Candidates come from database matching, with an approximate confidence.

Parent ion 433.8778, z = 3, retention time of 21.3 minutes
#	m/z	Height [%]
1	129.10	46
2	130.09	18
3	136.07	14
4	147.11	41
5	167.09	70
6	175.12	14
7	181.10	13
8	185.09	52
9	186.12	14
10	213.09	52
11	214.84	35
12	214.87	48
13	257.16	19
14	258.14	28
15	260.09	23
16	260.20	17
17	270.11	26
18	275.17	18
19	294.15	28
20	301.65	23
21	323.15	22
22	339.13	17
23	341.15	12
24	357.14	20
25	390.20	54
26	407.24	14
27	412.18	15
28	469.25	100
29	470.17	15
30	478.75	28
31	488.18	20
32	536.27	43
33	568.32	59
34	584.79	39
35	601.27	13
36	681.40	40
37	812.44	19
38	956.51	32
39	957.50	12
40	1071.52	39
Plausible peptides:
- MPDGSMLVH(+57.02)QK - 0.90
Mods: carbamidomethylation on H9
Theoretical neutral mass: 1298.6111 Da
Matched intensity: 72%
Backbone bonds with an ion: 9 of 10
Neutral mass: 1298.612 Da
Stretches of unproven order: G4-S5
Peak identities:
m/z 129.10: y1-H2O
m/z 130.09: y1-NH3
m/z 147.11: y1
m/z 185.09: int(PD-CO)
m/z 213.09: int(PD)
m/z 257.16: y2-H2O
m/z 258.14: y2-NH3
m/z 260.09: int(DGS)
m/z 270.11: int(PDG)
m/z 275.17: y2
m/z 294.15: int(VH(+57.02))
m/z 323.15: int(H(+57.02)Q)
m/z 357.14: int(PDGS)
m/z 390.20: y10+++
m/z 407.24: int(LVH(+57.02))
m/z 469.25: y3
m/z 470.17: b5-H2O
m/z 478.75: y8++
m/z 488.18: b5
m/z 536.27: y9++
m/z 568.32: y4
m/z 584.79: y10++
m/z 601.27: int(PDGSML)
m/z 681.40: y5
m/z 812.44: y6
m/z 1071.52: y9

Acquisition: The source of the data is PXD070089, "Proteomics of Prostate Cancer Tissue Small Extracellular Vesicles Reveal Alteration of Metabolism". The sample is from Mus musculus. sEVs isolated by ultracentrifugation with an iodixanol cushion; urea lysis, reduction and alkylation, acetone precipitation, trypsin digestion, C18 desalting; label-free LC-MS/MS on a Q Exactive HF. Digestion of the proteins employed trypsin. Which instrument and fragmentation? Q Exactive HF and HCD.